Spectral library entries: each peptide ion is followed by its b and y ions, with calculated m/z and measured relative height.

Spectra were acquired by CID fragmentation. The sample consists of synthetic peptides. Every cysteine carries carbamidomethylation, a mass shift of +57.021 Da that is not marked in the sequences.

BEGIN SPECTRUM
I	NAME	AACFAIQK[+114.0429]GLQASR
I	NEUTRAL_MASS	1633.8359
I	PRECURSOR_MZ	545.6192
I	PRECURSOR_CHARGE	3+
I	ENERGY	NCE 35
1) [175.119, 2] <y1>
2) [231.127, 1] <y4(2+)>
3) [262.151, 5] <y2>
4) [287.669, 5] <y5(2+)>
5) [303.112, 17] <b3>
6) [333.188, 12] <y3>
7) [437.249, 25] <y7(2+)>
8) [450.181, 7] <b4>
9) [461.247, 31] <y4>
10) [501.278, 28] <y8(2+)>
11) [502.753, 10] <b8(2+)>
12) [521.218, 16] <b5>
13) [531.263, 5] <b9(2+)>
14) [557.820, 36] <y9(2+)>
15) [574.331, 16] <y5>
16) [587.805, 7] <b10(2+)>
17) [593.339, 47] <y10(2+)>
18) [631.352, 23] <y6>
19) [634.302, 23] <b6>
20) [651.835, 5] <b11(2+)>
21) [666.873, 100] <y11(2+)>
22) [687.353, 7] <b12(2+)>
23) [730.869, 1] <b13(2+)>
24) [746.888, 53] <y12(2+)>
25) [762.360, 8] <b7>
26) [782.407, 5] <y13(2+)>
27) [873.490, 5] <y7>
28) [1004.498, 1] <b8>
29) [1061.520, 1] <b9>
30) [1174.604, 1] <b10>
END SPECTRUM

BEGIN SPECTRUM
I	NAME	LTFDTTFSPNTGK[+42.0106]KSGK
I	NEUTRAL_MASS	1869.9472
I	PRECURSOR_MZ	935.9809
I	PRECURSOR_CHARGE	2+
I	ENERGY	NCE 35
1) [291.166, 5] <y3>
2) [419.261, 8] <y4>
3) [431.243, 1] <y8(2+)>
4) [477.234, 5] <b4>
5) [479.769, 2] <y9(2+)>
6) [523.285, 2] <y10(2+)>
7) [578.282, 3] <b5>
8) [589.367, 3] <y5>
9) [596.820, 2] <y11(2+)>
10) [646.388, 15] <y6>
11) [647.344, 5] <y12(2+)>
12) [679.330, 5] <b6>
13) [697.867, 33] <y13(2+)>
14) [747.436, 14] <y7>
15) [755.381, 17] <y14(2+)>
16) [790.901, 3] <b14(2+)>
17) [826.398, 5] <b7>
18) [828.915, 27] <y15(2+)>
19) [834.417, 2] <b15(2+)>
20) [861.479, 7] <y8>
21) [862.928, 4] <b16(2+)>
22) [879.439, 13] <y16(2+)>
23) [913.430, 25] <b8>
24) [958.532, 93] <y9>
25) [1010.483, 2] <b9>
26) [1045.564, 100] <y10>
27) [1124.526, 2] <b10>
28) [1192.632, 48] <y11>
29) [1225.573, 2] <b11>
30) [1293.680, 32] <y12>
31) [1394.727, 12] <y13>
32) [1452.701, 4] <b13>
33) [1509.754, 5] <y14>
34) [1580.796, 4] <b14>
35) [1656.823, 2] <y15>
36) [1667.828, 5] <b15>
37) [1724.849, 2] <b16>
END SPECTRUM

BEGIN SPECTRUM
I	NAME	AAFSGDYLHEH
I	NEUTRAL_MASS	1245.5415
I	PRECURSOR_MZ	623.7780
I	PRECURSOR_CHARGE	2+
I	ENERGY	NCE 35
1) [285.119, 2] <y2>
2) [290.150, 4] <b3>
3) [377.182, 6] <b4>
4) [407.180, 4] <y6(2+)>
5) [422.178, 15] <y3>
6) [434.203, 3] <b5>
7) [435.691, 5] <y7(2+)>
8) [479.207, 12] <y8(2+)>
9) [481.722, 1] <b9(2+)>
10) [535.262, 17] <y4>
11) [546.243, 2] <b10(2+)>
12) [549.230, 12] <b6>
13) [552.741, 100] <y9(2+)>
14) [588.259, 14] <y10(2+)>
15) [698.326, 15] <y5>
16) [712.294, 3] <b7>
17) [813.353, 10] <y6>
18) [825.378, 5] <b8>
19) [870.374, 35] <y7>
20) [957.406, 34] <y8>
21) [962.437, 5] <b9>
22) [1091.479, 6] <b10>
23) [1104.474, 7] <y9>
END SPECTRUM

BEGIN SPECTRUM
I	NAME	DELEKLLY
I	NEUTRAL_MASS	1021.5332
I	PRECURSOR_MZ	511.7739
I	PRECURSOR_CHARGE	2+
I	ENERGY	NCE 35
1) [182.081, 42] <y1>
2) [245.077, 34] <b2>
3) [295.165, 12] <y2>
4) [358.161, 11] <b3>
5) [389.739, 5] <y6(2+)>
6) [408.249, 3] <y3>
7) [421.237, 8] <b7(2+)>
8) [487.203, 11] <b4>
9) [536.344, 13] <y4>
10) [615.298, 3] <b5>
11) [665.387, 30] <y5>
12) [728.383, 17] <b6>
13) [778.471, 53] <y6>
14) [841.467, 100] <b7>
END SPECTRUM

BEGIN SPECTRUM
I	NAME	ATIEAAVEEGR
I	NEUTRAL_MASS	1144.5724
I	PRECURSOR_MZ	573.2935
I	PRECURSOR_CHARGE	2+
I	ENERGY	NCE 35
1) [173.092, 2] <b2>
2) [175.119, 10] <y1>
3) [232.140, 15] <y2>
4) [286.176, 5] <b3>
5) [330.669, 4] <y6(2+)>
6) [361.183, 33] <y3>
7) [366.188, 2] <y7(2+)>
8) [415.219, 20] <b4>
9) [430.709, 5] <y8(2+)>
10) [486.256, 31] <b5>
11) [487.251, 63] <y9(2+)>
12) [490.226, 100] <y4>
13) [537.775, 11] <y10(2+)>
14) [557.293, 40] <b6>
15) [589.294, 71] <y5>
16) [656.361, 43] <b7>
17) [660.331, 74] <y6>
18) [731.368, 66] <y7>
19) [785.404, 21] <b8>
20) [860.411, 47] <y8>
21) [914.447, 12] <b9>
22) [971.468, 12] <b10>
23) [973.495, 18] <y9>
END SPECTRUM

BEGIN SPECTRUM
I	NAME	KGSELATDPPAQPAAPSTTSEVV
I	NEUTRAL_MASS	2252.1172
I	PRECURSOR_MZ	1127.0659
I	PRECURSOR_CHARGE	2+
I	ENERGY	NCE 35
1) [515.282, 2] <b5>
2) [586.320, 4] <b6>
3) [687.367, 5] <b7>
4) [766.391, 2] <b16(2+)>
5) [802.394, 100] <b8>
6) [819.409, 46] <y8>
7) [890.447, 12] <y9>
8) [899.447, 2] <b9>
9) [910.955, 3] <b19(2+)>
10) [954.471, 2] <b20(2+)>
11) [1018.992, 13] <b21(2+)>
12) [1058.536, 87] <y11>
13) [1067.537, 17] <b11>
14) [1068.526, 58] <b22(2+)>
15) [1186.595, 9] <y12>
16) [1195.595, 97] <b12>
17) [1292.648, 1] <b13>
18) [1354.685, 3] <y14>
19) [1363.685, 14] <b14>
20) [1434.722, 76] <b15>
21) [1451.738, 91] <y15>
22) [1566.765, 6] <y16>
23) [1618.807, 2] <b17>
24) [1667.812, 3] <y17>
25) [1719.855, 2] <b18>
26) [1738.849, 1] <y18>
END SPECTRUM

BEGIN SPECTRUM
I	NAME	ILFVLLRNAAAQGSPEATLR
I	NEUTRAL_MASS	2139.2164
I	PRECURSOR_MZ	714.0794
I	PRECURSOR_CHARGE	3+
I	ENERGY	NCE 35
1) [227.175, 8] <b2>
2) [288.203, 4] <y2>
3) [343.695, 13] <y6(2+)>
4) [374.244, 6] <b3>
5) [387.211, 4] <y7(2+)>
6) [389.251, 4] <y3>
7) [428.294, 2] <b7(2+)>
8) [460.288, 5] <y4>
9) [473.312, 8] <b4>
10) [479.751, 8] <y9(2+)>
11) [485.316, 5] <b8(2+)>
12) [515.270, 17] <y10(2+)>
13) [520.834, 18] <b9(2+)>
14) [550.788, 11] <y11(2+)>
15) [556.353, 25] <b10(2+)>
16) [586.396, 13] <b5>
17) [589.330, 4] <y5>
18) [591.872, 42] <b11(2+)>
19) [643.328, 15] <y13(2+)>
20) [655.901, 44] <b12(2+)>
21) [684.411, 50] <b13(2+)>
22) [686.383, 100] <y6>
23) [699.480, 18] <b6>
24) [721.379, 6] <y14(2+)>
25) [727.928, 12] <b14(2+)>
26) [773.415, 23] <y7>
27) [776.454, 10] <b15(2+)>
28) [777.921, 13] <y15(2+)>
29) [830.437, 44] <y8>
30) [834.463, 8] <y16(2+)>
31) [840.975, 5] <b16(2+)>
32) [855.581, 10] <b7>
33) [876.494, 8] <b17(2+)>
34) [883.997, 5] <y17(2+)>
35) [927.018, 19] <b18(2+)>
36) [957.531, 29] <y18(2+)>
37) [958.495, 27] <y9>
38) [969.624, 4] <b8>
39) [983.560, 10] <b19(2+)>
40) [1014.073, 8] <y19(2+)>
41) [1029.532, 12] <y10>
42) [1040.661, 14] <b9>
43) [1100.569, 3] <y11>
44) [1111.699, 22] <b10>
45) [1171.607, 2] <y12>
46) [1182.736, 15] <b11>
47) [1310.794, 4] <b12>
48) [1454.848, 2] <b14>
END SPECTRUM

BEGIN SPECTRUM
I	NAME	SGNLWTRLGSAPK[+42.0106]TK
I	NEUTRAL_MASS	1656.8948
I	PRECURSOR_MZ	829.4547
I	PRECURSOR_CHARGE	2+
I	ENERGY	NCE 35
1) [248.160, 2] <y2>
2) [259.104, 2] <b3>
3) [372.188, 3] <b4>
4) [418.266, 4] <y3>
5) [515.319, 52] <y4>
6) [550.825, 1] <y10(2+)>
7) [558.267, 3] <b5>
8) [586.356, 8] <y5>
9) [643.864, 8] <y11(2+)>
10) [659.315, 2] <b6>
11) [673.388, 7] <y6>
12) [700.406, 7] <y12(2+)>
13) [705.878, 2] <b13(2+)>
14) [730.409, 12] <y7>
15) [756.402, 5] <b14(2+)>
16) [757.428, 6] <y13(2+)>
17) [785.939, 3] <y14(2+)>
18) [815.416, 13] <b7>
19) [843.493, 7] <y8>
20) [928.500, 11] <b8>
21) [985.521, 12] <b9>
22) [999.595, 9] <y9>
23) [1072.553, 13] <b10>
24) [1100.642, 18] <y10>
25) [1143.591, 100] <b11>
26) [1240.643, 3] <b12>
27) [1286.722, 13] <y11>
28) [1410.749, 20] <b13>
29) [1511.797, 7] <b14>
END SPECTRUM